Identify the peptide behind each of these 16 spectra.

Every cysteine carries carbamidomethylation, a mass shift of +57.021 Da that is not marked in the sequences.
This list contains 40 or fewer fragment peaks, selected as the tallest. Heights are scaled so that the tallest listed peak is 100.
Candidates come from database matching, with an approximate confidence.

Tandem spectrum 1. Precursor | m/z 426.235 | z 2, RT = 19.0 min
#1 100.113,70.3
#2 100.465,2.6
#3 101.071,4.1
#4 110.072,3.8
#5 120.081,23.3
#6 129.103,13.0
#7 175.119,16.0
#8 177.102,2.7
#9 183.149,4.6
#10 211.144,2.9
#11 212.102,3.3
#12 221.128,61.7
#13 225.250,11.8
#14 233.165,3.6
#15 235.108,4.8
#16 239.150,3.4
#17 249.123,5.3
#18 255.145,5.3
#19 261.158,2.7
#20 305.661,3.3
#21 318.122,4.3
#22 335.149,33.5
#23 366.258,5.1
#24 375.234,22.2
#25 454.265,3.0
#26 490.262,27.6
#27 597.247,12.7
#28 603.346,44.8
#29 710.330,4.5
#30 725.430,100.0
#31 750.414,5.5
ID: TFIDTVR - 0.99
Modifications: none | Bonds covered: 5 of 6 | Precursor neutral mass: 850.455 Da | Stretches of unproven order: T5-V6
Fragment matches:
120.08	immonium F
175.12	y1
221.13	a2
233.17	internal FI-CO
249.12	b2
261.16	internal FI
375.23	y3
490.26	y4
603.35	y5
750.41	y6

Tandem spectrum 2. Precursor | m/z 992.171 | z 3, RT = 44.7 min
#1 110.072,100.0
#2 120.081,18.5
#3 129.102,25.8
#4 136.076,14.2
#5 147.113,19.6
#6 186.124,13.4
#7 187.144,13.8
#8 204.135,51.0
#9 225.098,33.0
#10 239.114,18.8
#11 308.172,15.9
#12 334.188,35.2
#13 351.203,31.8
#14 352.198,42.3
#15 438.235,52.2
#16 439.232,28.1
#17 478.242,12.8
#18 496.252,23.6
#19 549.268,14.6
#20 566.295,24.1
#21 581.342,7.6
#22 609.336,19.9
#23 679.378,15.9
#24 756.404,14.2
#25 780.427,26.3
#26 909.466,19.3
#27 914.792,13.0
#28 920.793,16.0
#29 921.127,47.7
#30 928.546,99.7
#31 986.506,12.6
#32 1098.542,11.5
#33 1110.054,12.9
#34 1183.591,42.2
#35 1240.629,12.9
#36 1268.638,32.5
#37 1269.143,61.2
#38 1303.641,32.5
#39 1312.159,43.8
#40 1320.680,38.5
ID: LTHSGIFTLYSYRDPNSIETLQSFGK - 0.99
Modifications: none | Bonds covered: 15 of 25 | Precursor neutral mass: 2973.491 Da | Stretches of unproven order: L1-T2, T8-D14, P15-I18
Fragment matches:
110.07	immonium H
120.08	immonium F
129.10	y1-H2O
136.08	immonium Y
147.11	y1
186.12	y2-H2O
187.14	a2
204.14	y2
225.10	internal HS
239.11	internal TH
334.19	b3-H2O
351.20	y3
352.20	b3
438.24	y4
439.23	b4
478.24	b5-H2O
496.25	b5
549.27	y5-NH3
566.30	y5
581.34	a6
609.34	b6
679.38	y6
756.40	b7
780.43	y7
909.47	y8
920.79	y24+++
921.13	y24+++ isotope
1110.05	y19++
1183.59	y20++
1268.64	y22++
1269.14	b22++
1312.16	y23++
1320.68	y12

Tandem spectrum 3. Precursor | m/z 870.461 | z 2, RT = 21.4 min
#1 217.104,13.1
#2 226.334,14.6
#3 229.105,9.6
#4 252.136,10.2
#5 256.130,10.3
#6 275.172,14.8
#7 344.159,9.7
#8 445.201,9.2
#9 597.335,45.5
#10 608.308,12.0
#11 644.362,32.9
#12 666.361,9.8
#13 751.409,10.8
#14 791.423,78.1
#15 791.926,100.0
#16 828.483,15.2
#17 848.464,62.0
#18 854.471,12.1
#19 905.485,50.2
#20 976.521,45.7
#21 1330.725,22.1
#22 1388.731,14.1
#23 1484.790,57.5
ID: TGPPGPSGIAGPPGPPGAAGK - 0.90
Modifications: none | Bonds covered: 8 of 20 | Precursor neutral mass: 1738.907 Da | Stretches of unproven order: T1-G2, P4-I9, P13-G14, P15-A18, A19-K21
Fragment matches:
252.14	internal GPP
256.13	b3
275.17	y3
597.34	y7
751.41	y9
791.42	y19++
791.93	y19++ isotope
848.46	y10
905.49	y11
976.52	y12
1484.79	y18

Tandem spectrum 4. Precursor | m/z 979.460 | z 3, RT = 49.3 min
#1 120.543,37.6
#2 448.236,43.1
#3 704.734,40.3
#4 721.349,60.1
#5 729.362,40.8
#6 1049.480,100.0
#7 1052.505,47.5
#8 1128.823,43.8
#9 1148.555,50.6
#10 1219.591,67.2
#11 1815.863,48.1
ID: NMNTLYPDATPEELQAVDNVCIICR - 0.90
Modifications: only the fixed ones | Bonds covered: 6 of 24 | Precursor neutral mass: 2935.358 Da | Stretches of unproven order: N1-T10, P11-Q15, D18-V20, C21-I22, I23-R25
Fragment matches:
448.24	y3
721.35	y5
1049.48	y8
1148.56	y9
1219.59	y10
1815.86	y15

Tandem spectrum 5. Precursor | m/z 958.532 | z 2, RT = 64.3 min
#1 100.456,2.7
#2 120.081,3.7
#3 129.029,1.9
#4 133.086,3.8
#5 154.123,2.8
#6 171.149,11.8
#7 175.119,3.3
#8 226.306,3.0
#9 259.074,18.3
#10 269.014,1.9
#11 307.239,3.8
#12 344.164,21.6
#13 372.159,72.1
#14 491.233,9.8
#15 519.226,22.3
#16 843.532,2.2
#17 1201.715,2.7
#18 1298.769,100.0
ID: [Gln->pyro-Glu]-QM[Oxidation]IFVPSSIALLTVLER - 0.90
Modifications: cyclisation to pyroglutamate on the N-terminus and oxidation on M2 | Bonds covered: 7 of 16 | Precursor neutral mass: 1915.049 Da | Stretches of unproven order: Q1-M2, S7-A10, L11-E16
Fragment matches:
120.08	immonium F
175.12	y1
259.07	b2
344.16	a3
372.16	b3
491.23	a4
519.23	b4
843.53	y7
1201.72	y11
1298.77	y12

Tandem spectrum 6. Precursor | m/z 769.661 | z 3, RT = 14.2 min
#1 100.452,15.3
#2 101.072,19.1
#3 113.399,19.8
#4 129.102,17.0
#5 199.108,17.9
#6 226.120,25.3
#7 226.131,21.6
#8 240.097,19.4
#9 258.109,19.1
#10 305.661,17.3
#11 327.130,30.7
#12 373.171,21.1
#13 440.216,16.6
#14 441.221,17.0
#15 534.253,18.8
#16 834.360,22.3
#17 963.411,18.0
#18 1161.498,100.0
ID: EQSICAAEEQPTEDGQSDANK - 0.90
Modifications: only the fixed ones | Bonds covered: 5 of 20 | Precursor neutral mass: 2305.961 Da | Stretches of unproven order: E1-Q2, S3-Q10, P11-T12, D14-Q16, S17-K21
Fragment matches:
101.07	immonium Q
129.10	y1-H2O
199.11	internal PT
226.12	internal QP
240.10	b2-H2O
258.11	b2
327.13	b3-H2O
440.22	b4-H2O
534.25	y5
834.36	y8
963.41	y9
1161.50	y11

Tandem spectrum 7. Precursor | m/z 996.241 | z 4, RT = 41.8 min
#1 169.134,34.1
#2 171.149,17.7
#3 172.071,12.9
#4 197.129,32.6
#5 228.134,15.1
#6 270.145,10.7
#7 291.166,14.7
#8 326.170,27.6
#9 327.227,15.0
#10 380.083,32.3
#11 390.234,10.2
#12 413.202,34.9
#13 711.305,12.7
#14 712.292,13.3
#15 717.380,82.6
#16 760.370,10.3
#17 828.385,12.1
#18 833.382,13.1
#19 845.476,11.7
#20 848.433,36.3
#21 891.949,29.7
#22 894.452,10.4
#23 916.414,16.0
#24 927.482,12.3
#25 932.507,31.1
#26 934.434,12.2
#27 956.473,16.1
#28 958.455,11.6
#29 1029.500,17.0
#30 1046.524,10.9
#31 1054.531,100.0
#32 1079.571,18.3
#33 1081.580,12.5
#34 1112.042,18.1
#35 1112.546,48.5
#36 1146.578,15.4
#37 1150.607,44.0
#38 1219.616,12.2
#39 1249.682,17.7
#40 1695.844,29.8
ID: SSIGQNM[Oxidation]VTIVQSNGNLDPVESPEGYVAFSKPTEVSGK - 0.90
Modifications: oxidation on M7 | Bonds covered: 16 of 37 | Precursor neutral mass: 3980.935 Da | Stretches of unproven order: S1-V8, I10-V11, Q12-L17, P19-V20, P23-Y26, P32-E34, S36-K38
Fragment matches:
169.13	internal PV-CO
172.07	internal NG
197.13	internal PV
228.13	internal VQ
270.15	b3-H2O
291.17	y3
326.17	internal LDP
390.23	y4
413.20	internal PVES
717.38	y7
833.38	b8
845.48	y8
848.43	y16++
891.95	y17++
916.41	b9-H2O
932.51	y9
934.43	b9
956.47	y18++
1029.50	b10-H2O
1054.53	y20++
1079.57	y10
1112.04	y21++
1146.58	b11
1150.61	y11
1249.68	y12
1695.84	y16

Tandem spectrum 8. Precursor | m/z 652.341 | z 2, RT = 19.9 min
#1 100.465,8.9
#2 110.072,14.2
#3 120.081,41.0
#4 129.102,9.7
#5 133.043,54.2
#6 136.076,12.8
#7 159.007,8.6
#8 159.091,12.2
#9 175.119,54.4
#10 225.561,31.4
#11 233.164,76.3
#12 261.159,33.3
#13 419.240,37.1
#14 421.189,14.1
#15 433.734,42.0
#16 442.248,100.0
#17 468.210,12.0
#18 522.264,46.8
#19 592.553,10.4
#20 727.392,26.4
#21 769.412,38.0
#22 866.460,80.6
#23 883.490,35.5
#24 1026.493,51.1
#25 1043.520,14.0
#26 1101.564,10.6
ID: FICPPNRPFR - 0.90
Modifications: only the fixed ones | Bonds covered: 4 of 9 | Precursor neutral mass: 1302.667 Da | Stretches of unproven order: F1-I2, P4-R7, P8-F9
Fragment matches:
120.08	immonium F
133.04	immonium C(cam)
175.12	y1
233.16	a2
261.16	b2
419.24	y3
421.19	b3
433.73	y7-NH3++
442.25	y7++
522.26	y8++
769.41	y6-NH3
866.46	y7-NH3
883.49	y7
1026.49	y8-NH3
1043.52	y8

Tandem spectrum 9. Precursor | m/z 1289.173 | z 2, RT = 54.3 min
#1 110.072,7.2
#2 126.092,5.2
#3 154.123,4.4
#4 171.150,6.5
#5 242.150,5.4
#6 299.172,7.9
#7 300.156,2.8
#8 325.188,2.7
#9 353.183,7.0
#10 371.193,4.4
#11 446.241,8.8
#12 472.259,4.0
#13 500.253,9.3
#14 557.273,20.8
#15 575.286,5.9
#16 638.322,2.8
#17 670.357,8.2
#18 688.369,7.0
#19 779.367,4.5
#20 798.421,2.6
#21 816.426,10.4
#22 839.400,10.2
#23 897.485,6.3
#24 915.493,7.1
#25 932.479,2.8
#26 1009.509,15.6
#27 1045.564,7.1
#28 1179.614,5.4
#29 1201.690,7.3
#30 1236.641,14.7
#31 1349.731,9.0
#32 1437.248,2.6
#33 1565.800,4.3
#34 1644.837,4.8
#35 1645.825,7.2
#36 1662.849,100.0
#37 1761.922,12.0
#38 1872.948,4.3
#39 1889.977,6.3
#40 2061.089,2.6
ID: ELGAFGLQVPSELGGLGLSNTQYAR - 0.99
Modifications: none | Bonds covered: 13 of 24 | Precursor neutral mass: 2576.331 Da | Stretches of unproven order: E1-G3, F5-G6, S11-E12, G15-L16, G17-L18, S19-N20, T21-R25
Fragment matches:
242.15	internal LQ
299.17	internal GLQ
300.16	b3
325.19	internal QVP
353.18	b4-H2O
371.19	b4
446.24	internal FGLQ
500.25	b5-H2O
557.27	b6-H2O
575.29	b6
638.32	y5
670.36	b7-H2O
688.37	b7
798.42	b8-H2O
816.43	b8
839.40	y7
897.49	b9-H2O
915.49	b9
1009.51	y9
1179.61	y11
1236.64	y12
1349.73	y13
1565.80	y15
1644.84	y16-H2O
1645.83	y16-NH3
1662.85	y16
1761.92	y17
1872.95	y18-NH3
1889.98	y18

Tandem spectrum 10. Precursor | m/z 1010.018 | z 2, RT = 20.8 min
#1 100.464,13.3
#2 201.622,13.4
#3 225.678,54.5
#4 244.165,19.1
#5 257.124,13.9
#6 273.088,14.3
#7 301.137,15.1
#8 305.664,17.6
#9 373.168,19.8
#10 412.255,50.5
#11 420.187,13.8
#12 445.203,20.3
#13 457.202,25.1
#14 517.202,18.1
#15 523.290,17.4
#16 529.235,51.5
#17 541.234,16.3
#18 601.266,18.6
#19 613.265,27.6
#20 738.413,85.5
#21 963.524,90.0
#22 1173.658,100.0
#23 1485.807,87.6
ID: YGAQNPSGAPLPQPTQPAPK - 0.90
Modifications: none | Bonds covered: 7 of 19 | Precursor neutral mass: 2018.021 Da | Stretches of unproven order: Y1-Q4, P6-A9, P10-L11, P12-Q13, P14-Q16, P17-A18, P19-K20
Fragment matches:
244.17	y2
257.12	internal GAQ
412.26	y4
420.19	b4
517.20	b5-NH3
523.29	y5-NH3
613.27	b6-H2O
738.41	y7
963.52	y9
1173.66	y11
1485.81	y15

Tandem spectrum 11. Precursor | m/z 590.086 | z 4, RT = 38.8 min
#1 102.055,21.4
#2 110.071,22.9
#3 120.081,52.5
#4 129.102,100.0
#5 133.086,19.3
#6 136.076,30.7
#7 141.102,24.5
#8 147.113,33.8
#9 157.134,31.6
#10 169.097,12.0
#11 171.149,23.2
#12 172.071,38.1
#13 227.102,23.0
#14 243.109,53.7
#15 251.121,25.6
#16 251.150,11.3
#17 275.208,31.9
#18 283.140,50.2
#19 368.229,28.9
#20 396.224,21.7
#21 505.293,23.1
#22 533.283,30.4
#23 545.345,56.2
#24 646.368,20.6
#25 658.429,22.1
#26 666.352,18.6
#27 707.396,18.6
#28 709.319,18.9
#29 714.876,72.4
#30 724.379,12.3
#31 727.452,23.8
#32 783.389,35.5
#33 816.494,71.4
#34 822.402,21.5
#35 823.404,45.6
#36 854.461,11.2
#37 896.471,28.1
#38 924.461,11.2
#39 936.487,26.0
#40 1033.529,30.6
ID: KLVGFISAIPANIHIYDTEKK - 0.99
Modifications: none | Bonds covered: 11 of 20 | Precursor neutral mass: 2356.315 Da | Stretches of unproven order: K1-F5, S7-A8, A11-I13, Y16-D17, T18-E19
Fragment matches:
102.06	immonium E
110.07	immonium H
120.08	immonium F
129.10	y1-H2O
136.08	immonium Y
141.10	internal PA-CO
147.11	y1
169.10	internal PA
251.15	internal IH
275.21	y2
283.14	internal PAN
396.22	internal IPAN
505.29	y4
533.28	internal PANIH
545.35	b5
646.37	internal PANIHI
658.43	b6
666.35	y11++
714.88	y12++
727.45	b7-H2O
783.39	y6
816.49	b8
896.47	y7
1033.53	y8

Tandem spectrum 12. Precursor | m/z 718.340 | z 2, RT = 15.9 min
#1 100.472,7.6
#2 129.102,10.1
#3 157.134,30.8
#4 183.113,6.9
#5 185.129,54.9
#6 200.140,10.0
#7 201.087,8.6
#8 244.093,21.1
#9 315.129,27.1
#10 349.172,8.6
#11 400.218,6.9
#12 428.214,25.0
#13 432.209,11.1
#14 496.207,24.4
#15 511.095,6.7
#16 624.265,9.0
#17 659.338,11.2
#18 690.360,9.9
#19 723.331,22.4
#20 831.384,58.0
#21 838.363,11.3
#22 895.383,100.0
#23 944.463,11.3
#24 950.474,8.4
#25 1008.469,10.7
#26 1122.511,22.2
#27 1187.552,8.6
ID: IAENLGDVQM[Oxidation]SDK - 0.99
Modifications: oxidation on M10 | Bonds covered: 9 of 12 | Precursor neutral mass: 1434.665 Da | Stretches of unproven order: I1-A2, S11-K13
Fragment matches:
129.10	y1-H2O
157.13	a2
185.13	b2
201.09	internal AE
244.09	internal EN
315.13	internal AEN
349.17	y3
400.22	a4
428.21	b4
432.21	y4-CH4SO
496.21	y4
624.27	y5
659.34	y6-CH4SO
723.33	y6
831.38	y8-CH4SO
838.36	y7
895.38	y8
944.46	y9-CH4SO
1008.47	y9
1122.51	y10
1187.55	y11-CH4SO

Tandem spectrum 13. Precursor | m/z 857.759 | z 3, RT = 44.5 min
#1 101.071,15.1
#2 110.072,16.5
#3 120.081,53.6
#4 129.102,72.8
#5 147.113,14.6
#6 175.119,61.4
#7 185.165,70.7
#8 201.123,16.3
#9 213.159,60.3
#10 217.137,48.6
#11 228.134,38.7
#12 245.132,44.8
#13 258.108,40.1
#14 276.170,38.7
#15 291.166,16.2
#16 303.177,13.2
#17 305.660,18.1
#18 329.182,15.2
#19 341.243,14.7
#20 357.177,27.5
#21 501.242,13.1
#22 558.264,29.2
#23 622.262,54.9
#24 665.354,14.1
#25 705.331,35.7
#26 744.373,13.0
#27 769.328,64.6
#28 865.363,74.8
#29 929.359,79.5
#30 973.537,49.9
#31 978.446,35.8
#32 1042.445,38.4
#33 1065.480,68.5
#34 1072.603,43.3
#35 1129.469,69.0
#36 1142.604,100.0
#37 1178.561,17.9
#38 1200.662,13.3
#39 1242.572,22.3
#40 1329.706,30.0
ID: VLFKPGTTEVQELSLCFGGM[Oxidation]ADR - 0.99
Modifications: oxidation on M20 | Bonds covered: 11 of 22 | Precursor neutral mass: 2570.255 Da | Stretches of unproven order: V1-L2, F3-E9, G18-D22
Fragment matches:
101.07	immonium Q
120.08	immonium F
175.12	y1
185.17	a2
201.12	internal LS
213.16	b2
228.13	internal VQ
258.11	internal QE
276.17	internal FK
357.18	internal EVQ
501.24	y5-CH4SO
558.26	y6-CH4SO
622.26	y6
665.35	b12++
705.33	y7-CH4SO
769.33	y7
865.36	y8-CH4SO
929.36	y8
973.54	b9
978.45	y9-CH4SO
1042.45	y9
1065.48	y10-CH4SO
1072.60	b10
1129.47	y10
1178.56	y11-CH4SO
1200.66	b11
1242.57	y11
1329.71	b12

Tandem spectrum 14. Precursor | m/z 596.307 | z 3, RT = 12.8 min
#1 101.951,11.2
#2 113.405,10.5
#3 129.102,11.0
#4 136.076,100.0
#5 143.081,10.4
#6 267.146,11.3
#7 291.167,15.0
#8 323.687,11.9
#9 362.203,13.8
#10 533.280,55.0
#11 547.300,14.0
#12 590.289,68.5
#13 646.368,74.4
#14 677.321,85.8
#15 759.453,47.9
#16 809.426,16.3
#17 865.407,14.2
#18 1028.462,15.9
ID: IPAHQVLYSTSGGNASGK - 0.90
Modifications: none | Bonds covered: 8 of 17 | Precursor neutral mass: 1785.899 Da | Stretches of unproven order: I1-Q5, S9-T10, G12-N14, S16-K18
Fragment matches:
129.10	y1-H2O
136.08	immonium Y
291.17	y3
323.69	b6++
362.20	y4
533.28	internal PAHQV
547.30	b5
590.29	y7
646.37	b6
677.32	y8
759.45	b7
865.41	y10
1028.46	y11

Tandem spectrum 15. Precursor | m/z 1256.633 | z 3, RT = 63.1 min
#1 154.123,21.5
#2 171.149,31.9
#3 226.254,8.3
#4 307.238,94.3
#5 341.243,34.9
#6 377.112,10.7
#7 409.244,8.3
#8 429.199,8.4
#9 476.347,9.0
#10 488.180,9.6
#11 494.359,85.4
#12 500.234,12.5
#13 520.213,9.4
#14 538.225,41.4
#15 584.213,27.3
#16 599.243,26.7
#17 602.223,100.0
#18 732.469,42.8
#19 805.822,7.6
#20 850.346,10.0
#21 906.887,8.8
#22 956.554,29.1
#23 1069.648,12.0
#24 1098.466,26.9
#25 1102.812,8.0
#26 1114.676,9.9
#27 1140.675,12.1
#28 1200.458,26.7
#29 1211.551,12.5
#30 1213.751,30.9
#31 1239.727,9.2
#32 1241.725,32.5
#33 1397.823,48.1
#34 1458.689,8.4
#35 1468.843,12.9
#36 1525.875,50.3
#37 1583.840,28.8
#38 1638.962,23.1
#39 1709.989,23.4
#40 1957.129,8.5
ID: M[Oxidation]DGGPGAPGSGDNAPTTEALFVALGAGVTALSHPLLYVK - 0.90
Modifications: oxidation on M1 | Bonds covered: 14 of 38 | Precursor neutral mass: 3766.877 Da | Stretches of unproven order: M1-G4, P5-A7, P8-A14, P15-V22, G27-V28, S32-H33, P34-L36, Y37-K39
Fragment matches:
377.11	b4
409.24	y3
429.20	internal PTTE
500.23	internal PTTEA
538.23	b7-CH4SO
584.21	b7-H2O
602.22	b7
732.47	y6
956.55	y8
1069.65	y9
1140.68	y10
1200.46	b14
1241.73	y11
1397.82	y13
1468.84	y14
1525.88	y15
1583.84	y32++
1638.96	y16
1709.99	y17

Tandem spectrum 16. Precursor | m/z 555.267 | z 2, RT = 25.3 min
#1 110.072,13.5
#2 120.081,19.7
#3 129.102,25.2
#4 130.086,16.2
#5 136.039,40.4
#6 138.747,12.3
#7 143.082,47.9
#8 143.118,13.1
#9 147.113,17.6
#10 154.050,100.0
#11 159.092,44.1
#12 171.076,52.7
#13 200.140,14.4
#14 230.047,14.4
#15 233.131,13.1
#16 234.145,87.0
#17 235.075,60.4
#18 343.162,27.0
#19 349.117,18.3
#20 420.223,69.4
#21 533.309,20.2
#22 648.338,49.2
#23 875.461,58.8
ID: SM[Oxidation]NIDLWSK - 0.99
Modifications: oxidation on M2 | Bonds covered: 7 of 8 | Precursor neutral mass: 1108.519 Da | Stretches of unproven order: S1-M2
Fragment matches:
129.10	y1-H2O
130.09	y1-NH3
147.11	y1
159.09	immonium W
171.08	b2-CH4SO
234.15	y2
235.08	b2
343.16	internal NID
349.12	b3
420.22	y3
533.31	y4
648.34	y5
875.46	y7

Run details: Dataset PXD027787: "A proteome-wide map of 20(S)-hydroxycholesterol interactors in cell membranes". Sampled organism(s): Mus musculus. Conditions of this sample: strain: NIH3T3; material: cell lysate; extract: biotinylated 20(S)-hydroxycholesterol probe pulldown. Cleaved with trypsin. Note that fragmentation was by HCD.